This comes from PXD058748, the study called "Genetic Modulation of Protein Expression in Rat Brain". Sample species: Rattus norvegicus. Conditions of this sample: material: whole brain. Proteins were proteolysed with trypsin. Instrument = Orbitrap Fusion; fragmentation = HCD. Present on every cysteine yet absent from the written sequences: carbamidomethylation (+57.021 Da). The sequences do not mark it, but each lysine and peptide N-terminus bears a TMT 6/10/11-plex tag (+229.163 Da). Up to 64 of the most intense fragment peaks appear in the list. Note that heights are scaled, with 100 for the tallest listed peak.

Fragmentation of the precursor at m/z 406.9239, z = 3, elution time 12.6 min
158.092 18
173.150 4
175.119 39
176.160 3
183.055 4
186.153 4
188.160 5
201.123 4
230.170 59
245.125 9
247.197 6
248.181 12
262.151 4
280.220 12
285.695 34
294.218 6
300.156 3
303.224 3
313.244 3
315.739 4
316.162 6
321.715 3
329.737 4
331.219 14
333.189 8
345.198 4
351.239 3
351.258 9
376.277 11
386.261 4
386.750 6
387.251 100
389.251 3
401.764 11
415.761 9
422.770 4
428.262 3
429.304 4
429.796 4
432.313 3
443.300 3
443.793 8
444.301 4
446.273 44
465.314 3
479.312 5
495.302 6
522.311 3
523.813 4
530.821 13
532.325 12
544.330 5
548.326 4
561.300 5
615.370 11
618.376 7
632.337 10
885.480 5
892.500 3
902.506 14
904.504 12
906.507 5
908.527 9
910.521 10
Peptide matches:
1) KADIASR | 99%
Calculated monoisotopic mass: 1217.7498 Da; Precursor error: +0.1 ppm; Bond coverage: 6 of 6; Source protein: High affinity immunoglobulin epsilon receptor subunit gamma (Fcer1g, P20411); Residues: 52-58; Taxon: Rattus norvegicus; Neutral mass: 1217.750 Da
Ions assigned:
158.092 18 y1-NH3
173.150 4 none
175.119 39 y1
176.160 3 none
183.055 4 none
186.153 4 none
188.160 5 none
201.123 4 none
230.170 59 cleaved tag
245.125 9 y2-NH3
247.197 6 none
248.181 12 none
262.151 4 y2
280.220 12 none
285.695 34 none
294.218 6 b1^2+
300.156 3 internal-ADI
303.224 3 none
313.244 3 none
315.739 4 none
316.162 6 y3-NH3
321.715 3 none
329.737 4 b2^2+
331.219 14 none
333.189 8 y3
345.198 4 none
351.239 3 none
351.258 9 none
376.277 11 none
386.261 4 none
386.750 6 none
387.251 100 b3^2+
389.251 3 none
401.764 11 none
415.761 9 none
422.770 4 none
428.262 3 y4-H2O
429.304 4 none
429.796 4 none
432.313 3 none
443.300 3 none
443.793 8 b4^2+
444.301 4 none
446.273 44 y4
465.314 3 none
479.312 5 b5^2+
495.302 6 none
522.311 3 none
523.813 4 none
530.821 13 none
532.325 12 none
544.330 5 none
548.326 4 none
561.300 5 y5
615.370 11 none
618.376 7 none
632.337 10 y6
885.480 5 none
892.500 3 none
902.506 14 none
904.504 12 none
906.507 5 none
908.527 9 none
910.521 10 none